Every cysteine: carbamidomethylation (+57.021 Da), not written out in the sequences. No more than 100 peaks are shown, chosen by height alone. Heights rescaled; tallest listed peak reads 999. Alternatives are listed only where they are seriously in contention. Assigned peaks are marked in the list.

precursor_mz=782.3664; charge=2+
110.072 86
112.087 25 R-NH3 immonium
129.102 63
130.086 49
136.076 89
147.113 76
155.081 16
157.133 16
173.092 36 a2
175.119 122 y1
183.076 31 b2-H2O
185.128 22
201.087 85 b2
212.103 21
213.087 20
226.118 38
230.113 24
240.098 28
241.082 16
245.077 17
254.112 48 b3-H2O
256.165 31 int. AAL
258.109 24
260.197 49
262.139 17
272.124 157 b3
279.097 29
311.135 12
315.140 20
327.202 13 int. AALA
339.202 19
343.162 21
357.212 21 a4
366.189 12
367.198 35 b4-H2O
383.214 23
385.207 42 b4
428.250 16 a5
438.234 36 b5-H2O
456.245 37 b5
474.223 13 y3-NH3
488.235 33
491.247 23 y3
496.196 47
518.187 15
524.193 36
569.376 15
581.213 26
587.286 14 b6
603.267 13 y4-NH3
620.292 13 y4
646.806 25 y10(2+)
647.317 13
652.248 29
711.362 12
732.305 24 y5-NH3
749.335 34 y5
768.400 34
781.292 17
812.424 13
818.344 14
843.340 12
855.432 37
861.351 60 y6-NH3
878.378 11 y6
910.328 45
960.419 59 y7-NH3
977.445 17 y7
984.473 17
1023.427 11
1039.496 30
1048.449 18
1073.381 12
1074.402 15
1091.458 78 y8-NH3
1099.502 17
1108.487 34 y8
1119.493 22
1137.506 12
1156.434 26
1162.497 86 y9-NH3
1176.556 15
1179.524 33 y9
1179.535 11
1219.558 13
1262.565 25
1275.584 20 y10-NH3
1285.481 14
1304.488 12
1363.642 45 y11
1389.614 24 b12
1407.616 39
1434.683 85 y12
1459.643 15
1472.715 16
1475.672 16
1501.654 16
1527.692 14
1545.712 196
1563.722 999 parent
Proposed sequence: EAALAMVEEECRR
Confidence: very strong, 99%
Modifications: only the fixed ones; Chemical formula: C62H106N20O23S2; Monoisotopic mass: 1562.7181 Da; Error: +0.1 ppm; Explained intensity: 58%; Cleavages seen: 11 of 12; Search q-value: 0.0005; Precursor neutral mass: 1562.718 Da; Order not shown by the fragments: C11-R12

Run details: Organisms in this study: Spodoptera frugiperda and Trichoplusia ni. The sample: strain: Sf21; material: cells; extract: tryptic peptides, high pH reversed-phase prefractionated; method: MaxQuant Andromeda peak list, HCD FTMS. The digest was prepared with trypsin. Where isotope peaks gave a fragment's charge, it was converted to its singly charged m/z.